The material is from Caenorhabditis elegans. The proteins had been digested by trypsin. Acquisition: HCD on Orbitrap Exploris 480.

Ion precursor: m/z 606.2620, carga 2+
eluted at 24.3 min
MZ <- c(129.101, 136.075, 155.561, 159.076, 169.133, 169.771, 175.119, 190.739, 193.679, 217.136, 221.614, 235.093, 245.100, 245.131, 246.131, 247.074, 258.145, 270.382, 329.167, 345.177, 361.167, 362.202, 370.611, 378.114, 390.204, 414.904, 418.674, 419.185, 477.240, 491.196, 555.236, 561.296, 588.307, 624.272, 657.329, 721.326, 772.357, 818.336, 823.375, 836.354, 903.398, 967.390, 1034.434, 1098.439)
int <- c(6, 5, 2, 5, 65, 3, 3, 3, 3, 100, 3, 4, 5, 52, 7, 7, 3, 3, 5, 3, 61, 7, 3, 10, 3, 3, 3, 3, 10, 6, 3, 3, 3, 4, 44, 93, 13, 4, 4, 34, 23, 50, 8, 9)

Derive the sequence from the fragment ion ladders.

The precursor is at m/z 606.2620, its charge is 2+, and its neutral mass is 1210.509 Da.

y series, C-terminal residue first, counted from water plus a proton (19.018):
y1 175.119: +156.101 = R
y(n) 390.204: +215.085 = a gap that may be N + T, or Q + S (this step gives no order)
y(n) 477.240: +87.036 = S
y(n) 624.272: +147.032 = M(+15.99)
y(n) 721.326: +97.054 = P
y(n) 836.354: +115.028 = D
y(n) 967.390: +131.036 = M
y(n) 1098.439: +131.049 = M
Final y -> MH+: 113.08 = L/I

The b series is read from the N-terminus and starts from a proton (1.007):
b2 245.131: +244.124 = a gap that may be F + P, or L/I + M (this step gives no order)
b4 491.196: +246.065 = a gap that may be D + M (this step gives no order)

Combined: LMMDPM[Oxidation]S[215.085 Da]R. These steps give only the mass of each gap. Any L could be I.

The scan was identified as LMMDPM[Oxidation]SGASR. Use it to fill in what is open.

215.085: GAS, 215.091 by calculation
The whole peptide comes to 1210.514 Da, against 1210.509 measured.

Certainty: very high
Peak labels: [(159.076, "internal AS"), (175.119, "y_1+"), (217.136, "a_2+"), (245.131, "b_2+"), (247.074, "internal MD"), (329.167, "y_7-CH4SO++"), (361.167, "y_7++"), (378.114, "internal MMD"), (390.204, "y_4+"), (418.674, "y_8++"), (477.240, "y_5+"), (491.196, "b_4+"), (624.272, "y_6+"), (657.329, "y_7-CH4SO+"), (721.326, "y_7+"), (772.357, "y_8-CH4SO+"), (818.336, "y_8-H2O+"), (836.354, "y_8+"), (903.398, "y_9-CH4SO+"), (967.390, "y_9+"), (1034.434, "y_10-CH4SO+"), (1098.439, "y_10+")]